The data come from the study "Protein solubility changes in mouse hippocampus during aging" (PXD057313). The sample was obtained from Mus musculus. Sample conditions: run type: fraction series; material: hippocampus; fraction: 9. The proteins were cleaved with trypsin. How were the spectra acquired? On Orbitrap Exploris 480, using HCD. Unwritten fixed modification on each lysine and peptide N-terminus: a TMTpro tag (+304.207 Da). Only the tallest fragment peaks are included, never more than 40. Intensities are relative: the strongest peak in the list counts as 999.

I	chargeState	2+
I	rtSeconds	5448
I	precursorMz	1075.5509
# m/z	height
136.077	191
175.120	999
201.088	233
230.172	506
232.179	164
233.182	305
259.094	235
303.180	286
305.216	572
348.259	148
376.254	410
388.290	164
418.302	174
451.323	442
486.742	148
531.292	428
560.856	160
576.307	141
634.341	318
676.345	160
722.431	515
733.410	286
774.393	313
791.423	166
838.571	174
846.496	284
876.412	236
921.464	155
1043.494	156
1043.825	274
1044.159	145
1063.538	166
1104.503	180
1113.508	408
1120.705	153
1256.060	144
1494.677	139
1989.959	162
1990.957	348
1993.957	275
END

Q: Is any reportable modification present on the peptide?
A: Nope.

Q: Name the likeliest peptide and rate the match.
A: AEEVILAEDETDVEQR
Confidence: confident

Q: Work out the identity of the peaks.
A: {"y1": 175.12, "y2": 303.18, "whole tag": 305.22, "a1": 348.26, "b1": 376.25, "y4": 531.29, "b3": 634.34, "b4": 733.41, "b5": 846.50, "y7": 876.41}

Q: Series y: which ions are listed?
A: y1, y2, y4 and y7.

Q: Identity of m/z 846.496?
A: m/z 846.496 is due to b5, that is, the first 5 residues (AEEVI), charge 1+.

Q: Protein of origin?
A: Voltage-dependent P/Q-type calcium channel subunit alpha-1A (Cacna1a, P97445), residues 401 to 416.